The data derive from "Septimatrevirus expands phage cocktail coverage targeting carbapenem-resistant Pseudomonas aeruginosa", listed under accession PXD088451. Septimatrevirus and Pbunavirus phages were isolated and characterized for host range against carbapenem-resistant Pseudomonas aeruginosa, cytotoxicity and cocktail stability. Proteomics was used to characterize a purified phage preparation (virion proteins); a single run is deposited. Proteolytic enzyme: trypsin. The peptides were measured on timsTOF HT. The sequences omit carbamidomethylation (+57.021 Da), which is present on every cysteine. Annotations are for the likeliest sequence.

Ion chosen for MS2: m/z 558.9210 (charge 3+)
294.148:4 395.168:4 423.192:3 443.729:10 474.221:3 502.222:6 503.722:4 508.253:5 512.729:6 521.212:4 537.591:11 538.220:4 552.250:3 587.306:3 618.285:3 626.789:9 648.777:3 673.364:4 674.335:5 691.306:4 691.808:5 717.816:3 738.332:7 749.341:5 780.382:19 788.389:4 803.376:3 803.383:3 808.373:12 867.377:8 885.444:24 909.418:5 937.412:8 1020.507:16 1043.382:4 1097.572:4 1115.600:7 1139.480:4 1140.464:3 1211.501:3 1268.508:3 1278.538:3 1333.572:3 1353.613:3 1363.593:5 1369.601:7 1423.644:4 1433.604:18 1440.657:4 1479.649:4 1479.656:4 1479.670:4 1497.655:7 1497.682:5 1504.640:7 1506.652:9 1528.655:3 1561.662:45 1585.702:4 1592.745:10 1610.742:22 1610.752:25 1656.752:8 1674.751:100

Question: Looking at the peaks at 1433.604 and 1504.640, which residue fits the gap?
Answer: The match is alanine (A): gap 71.036, residue mass 71.037.

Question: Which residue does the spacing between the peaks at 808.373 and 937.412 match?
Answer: Observed difference: 129.039. Matching residue: glutamate (E). Residue mass: 129.043.

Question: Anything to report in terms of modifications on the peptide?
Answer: Affirmative: oxidation on M13.

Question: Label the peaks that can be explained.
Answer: 294.148 y2, 423.192 y3, 538.220 y4, 738.332 y6, 867.377 y7, 648.777 y10++, 1433.604 y11, 1504.640 y12, 502.222 y12+++, 1561.662 y13, 508.253 b5, 808.373 b7, 937.412 b8, 512.729 b9++, 626.789 b11++, 691.306 b12++, 474.221 y4-CH4SO, 587.306 y5-CH4SO, 674.335 y6-CH4SO, 803.383 y7-CH4SO, 1278.538 y10-H2O, 1369.601 y11-CH4SO, 1497.655 y13-CH4SO, 503.722 b9-H2O++, 1363.593 b12-H2O, 780.382 a7, 909.418 a8, 537.591 precursor-CH4SO+++, 1674.751 precursor, 395.168 int. GAHE, 691.808 b12++ iso1

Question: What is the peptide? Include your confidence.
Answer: LGAHEYHESIDEM(+15.99)K
How sure: 0.99